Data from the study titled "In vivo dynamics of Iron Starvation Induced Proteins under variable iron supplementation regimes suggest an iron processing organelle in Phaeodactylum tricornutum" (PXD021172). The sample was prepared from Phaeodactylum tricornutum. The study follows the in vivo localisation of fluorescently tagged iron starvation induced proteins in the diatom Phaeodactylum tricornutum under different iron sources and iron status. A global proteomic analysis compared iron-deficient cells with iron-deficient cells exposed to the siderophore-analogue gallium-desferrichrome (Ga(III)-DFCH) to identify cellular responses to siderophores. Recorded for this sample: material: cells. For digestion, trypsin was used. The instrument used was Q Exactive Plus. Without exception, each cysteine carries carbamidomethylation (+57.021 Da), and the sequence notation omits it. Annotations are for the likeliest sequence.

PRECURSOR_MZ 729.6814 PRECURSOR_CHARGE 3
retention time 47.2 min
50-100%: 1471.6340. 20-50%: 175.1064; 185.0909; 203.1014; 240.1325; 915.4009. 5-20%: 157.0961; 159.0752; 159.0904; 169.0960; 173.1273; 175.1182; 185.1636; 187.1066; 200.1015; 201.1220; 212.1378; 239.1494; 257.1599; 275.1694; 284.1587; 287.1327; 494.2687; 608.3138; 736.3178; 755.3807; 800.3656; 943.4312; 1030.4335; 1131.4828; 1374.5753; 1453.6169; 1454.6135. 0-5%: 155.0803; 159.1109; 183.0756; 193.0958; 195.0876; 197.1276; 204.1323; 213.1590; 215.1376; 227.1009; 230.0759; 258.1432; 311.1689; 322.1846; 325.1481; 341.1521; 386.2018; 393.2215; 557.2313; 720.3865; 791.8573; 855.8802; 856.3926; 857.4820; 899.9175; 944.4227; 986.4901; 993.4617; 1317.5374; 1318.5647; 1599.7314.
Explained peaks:
155.08 → internal PG
159.08 → internal SA
159.09 → imm. W
159.11 → internal VS-CO
169.10 → internal VS-H2O
173.13 → internal TV-CO
175.11 → a2
175.12 → y1
185.09 → b2-H2O
187.11 → internal VS
200.10 → internal AQ
201.12 → internal TV
203.10 → b2
240.13 → internal VSA-H2O
257.16 → internal QK
258.14 → internal VSA
284.16 → b3-H2O
287.13 → internal SAQ
322.18 → y2
386.20 → internal VSAQ
393.22 → y3
494.27 → y4
557.23 → y9-H2O(2+)
608.31 → y5
736.32 → y12(2+)
755.38 → y6
791.86 → y13-NH3(2+)
800.37 → y13(2+)
855.88 → y14-NH3(2+)
899.92 → y15(2+)
915.40 → y7
943.43 → y16(2+)
1030.43 → y8
1131.48 → y9
1374.58 → y11
1453.62 → y12-H2O
1454.61 → y12-NH3
1471.63 → y12
1599.73 → y13
Ranking:
- TTVSAQKPGWTDCFNTAFR (confidence 0.99)
PTMs: only the fixed ones
Chemical formula: C96H143N27O30S
Precursor mass error: +0.4 ppm
Backbone bonds with an ion: 15 of 18
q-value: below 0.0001
From protein: H(+)-exporting diphosphatase (PHATR_21183, B5Y460)
Location: 142-160
Protein's organism: Phaeodactylum tricornutum
Precursor neutral mass: 2186.022 Da
Order not shown by the fragments: A5-Q6, G9-W10